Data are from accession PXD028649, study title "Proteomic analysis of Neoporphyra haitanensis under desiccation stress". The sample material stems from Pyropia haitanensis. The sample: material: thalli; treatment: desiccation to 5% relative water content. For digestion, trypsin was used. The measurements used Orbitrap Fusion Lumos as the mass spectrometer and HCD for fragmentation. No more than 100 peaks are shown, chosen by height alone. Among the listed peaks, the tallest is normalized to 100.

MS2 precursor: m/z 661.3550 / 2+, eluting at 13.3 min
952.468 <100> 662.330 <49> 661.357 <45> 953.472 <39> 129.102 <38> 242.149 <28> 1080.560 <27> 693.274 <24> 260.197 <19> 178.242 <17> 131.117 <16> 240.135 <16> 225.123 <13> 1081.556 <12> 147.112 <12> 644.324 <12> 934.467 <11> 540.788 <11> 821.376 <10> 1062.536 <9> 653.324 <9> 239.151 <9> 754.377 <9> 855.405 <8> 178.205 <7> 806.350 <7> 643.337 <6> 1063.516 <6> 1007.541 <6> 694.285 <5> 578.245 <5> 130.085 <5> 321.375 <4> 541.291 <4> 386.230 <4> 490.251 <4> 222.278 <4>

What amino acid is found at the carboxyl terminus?
That is lysine (K).

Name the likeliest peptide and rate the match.
LQKPTTYDDIK
Confidence: 99%

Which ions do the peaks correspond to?
129.102 = y1-H2O; 130.085 = y1-NH3; 147.112 = y1; 225.123 = b2-NH3; 242.149 = b2; 260.197 = y2; 490.251 = y4; 540.788 = y9++; 541.291 = y9++ M+1; 578.245 = int(PTTYD); 653.324 = y5; 661.357 = parent++; 693.274 = int(PTTYDD); 754.377 = y6; 855.405 = y7; 934.467 = y8-H2O; 952.468 = y8; 953.472 = y8 M+1; 1062.536 = y9-H2O; 1063.516 = y9-NH3; 1080.560 = y9; 1081.556 = y9 M+1

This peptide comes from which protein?
Uncharacterized protein (I4F81_010536, A0ACC3CDJ6, Pyropia yezoensis), residues 248 to 258 (shared; other genes: 1).

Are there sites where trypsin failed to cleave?
No, none.

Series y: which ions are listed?
y1, y2, y4, y5, y6, y7, y8 and y9.